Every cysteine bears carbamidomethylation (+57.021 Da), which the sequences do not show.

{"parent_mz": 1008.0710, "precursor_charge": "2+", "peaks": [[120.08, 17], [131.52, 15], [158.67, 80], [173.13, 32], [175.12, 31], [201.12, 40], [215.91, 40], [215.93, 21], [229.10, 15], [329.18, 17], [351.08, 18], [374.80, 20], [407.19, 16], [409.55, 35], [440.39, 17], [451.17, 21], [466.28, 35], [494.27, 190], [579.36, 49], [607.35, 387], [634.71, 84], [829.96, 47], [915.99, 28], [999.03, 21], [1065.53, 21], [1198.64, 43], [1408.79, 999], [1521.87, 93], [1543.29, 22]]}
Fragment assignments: y1+ +R (175.12), y11+ (1198.64), y13+ +PL (1408.79), y14+ +L (1521.87), y15++ +H (829.96), b5+ (494.27), b6+ +L (607.35), a5+ (466.28), a6+ (579.36)
Possible sequences:
1. ALTAHLPLGQEVNLAQLAR (fairly confident, 90%)
Elemental formula: C89H151N27O26 | Calculated mass: 2014.1324 Da | Mass error: -2.4 ppm | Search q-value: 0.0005 | Taxon: Homo sapiens | Neutral mass: 2014.127 Da | Residues the ladder does not order: A1-A4, P7-L8, G9-A18

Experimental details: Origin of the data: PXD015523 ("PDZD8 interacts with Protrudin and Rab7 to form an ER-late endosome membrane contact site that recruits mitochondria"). In terms of species, the sample is from Homo sapiens. The sample: strain: HCT116; material: cells; treatment: DSP crosslinking; extract: immunoprecipitation, on-bead tryptic digest. Digestion was done with trypsin. Note that the instrument was Q Exactive Plus. The peak lists were processed by MaxQuant, which moves fragments of known charge to their 1+ m/z.